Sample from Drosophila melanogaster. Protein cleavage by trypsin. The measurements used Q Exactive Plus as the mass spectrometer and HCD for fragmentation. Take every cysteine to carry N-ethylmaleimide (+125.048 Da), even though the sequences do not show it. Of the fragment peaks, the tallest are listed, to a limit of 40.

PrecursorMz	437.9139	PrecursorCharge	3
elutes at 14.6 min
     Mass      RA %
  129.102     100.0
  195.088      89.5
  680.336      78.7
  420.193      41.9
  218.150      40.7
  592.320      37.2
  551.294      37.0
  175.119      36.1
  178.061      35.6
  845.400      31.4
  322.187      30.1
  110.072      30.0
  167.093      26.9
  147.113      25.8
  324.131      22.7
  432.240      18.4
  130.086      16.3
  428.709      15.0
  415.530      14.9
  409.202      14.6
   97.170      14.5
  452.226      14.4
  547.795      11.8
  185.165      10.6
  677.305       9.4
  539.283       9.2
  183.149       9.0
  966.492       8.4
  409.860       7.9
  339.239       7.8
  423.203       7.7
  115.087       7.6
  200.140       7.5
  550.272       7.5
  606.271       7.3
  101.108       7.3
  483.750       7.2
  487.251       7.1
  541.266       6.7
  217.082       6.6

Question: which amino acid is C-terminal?
Lysine (K)

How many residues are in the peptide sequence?
The peptide has 13 residues.

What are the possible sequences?
KPLKPAASEGDAK
Estimated confidence: 99%

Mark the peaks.
147.113 is y1; 218.150 is y2; 167.093 is y3++; 606.271 is y6; 677.305 is y7; 845.400 is y9; 423.203 is y9++; 487.251 is y10++; 592.320 is y12++; 339.239 is b3; 547.795 is b11++; 129.102 is y1-H2O; 130.086 is y1-NH3; 200.140 is y2-H2O; 539.283 is b11-NH3++; 101.108 is a1; 432.240 is precursor-NH3+++

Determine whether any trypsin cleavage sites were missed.
Zero.

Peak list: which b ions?
b3 and b11.

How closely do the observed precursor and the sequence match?
Theoretical m/z = 437.9137, thus error = +0.3 ppm.

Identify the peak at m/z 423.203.
m/z 423.203 is y9++: the last 9 residues (PAASEGDAK), charge 2+.